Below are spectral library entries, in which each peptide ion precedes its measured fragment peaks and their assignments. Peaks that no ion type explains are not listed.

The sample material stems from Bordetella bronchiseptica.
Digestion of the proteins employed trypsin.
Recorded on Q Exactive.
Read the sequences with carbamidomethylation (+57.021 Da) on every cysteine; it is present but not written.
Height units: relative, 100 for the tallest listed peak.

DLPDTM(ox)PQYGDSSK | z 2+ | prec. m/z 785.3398
101.072 13 imm Q
129.103 60 y1-H2O
130.087 22 y1-NH3
136.076 33 imm Y
147.113 26 y1
201.123 83 a2
296.124 18 int PDT-H2O
314.134 29 int PDT
321.177 22 y3
461.168 12 int PDTM(ox)
493.225 20 y5
656.289 21 y6
671.283 14 y12²⁺
881.399 100 y8
964.439 12 y9-CH4SO
Confidence: 0.99

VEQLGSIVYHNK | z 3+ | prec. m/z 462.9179
101.072 29 imm Q
102.055 36 imm E
110.072 67 imm H
129.103 14 y1-H2O
130.087 8 y1-NH3
136.076 100 imm Y
147.113 6 y1
201.123 43 a2
229.118 21 b2
240.134 11 int LGS-H2O
258.143 9 int LGS
261.156 28 y2
398.214 30 y3
400.196 17 int VYH
415.174 8 int YHN
561.279 33 y4
660.347 20 y5
917.482 12 y8
Confidence: 0.99

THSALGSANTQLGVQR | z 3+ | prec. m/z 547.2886
101.071 61 imm Q
110.072 69 imm H
112.088 22 imm R-NH3
158.092 25 y1-NH3
175.119 100 y1
239.114 40 b2
286.151 19 y2-NH3
303.177 12 y2
326.146 15 b3
329.183 12 int SALG
397.182 17 b4
402.244 14 y3
459.268 75 y4
572.352 63 y5
700.411 18 y6
Confidence: 0.99

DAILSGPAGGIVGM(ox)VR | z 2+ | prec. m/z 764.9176
159.077 22 a2
175.120 40 y1
187.072 42 b2
272.161 23 a3
300.156 100 b3
577.314 15 y5
740.443 22 y8-CH4SO
804.442 15 y8
908.531 30 y10-CH4SO
965.561 43 y11-CH4SO
972.527 32 y10
1029.546 23 y11
1052.586 44 y12-CH4SO
1116.590 37 y12
Confidence: 0.90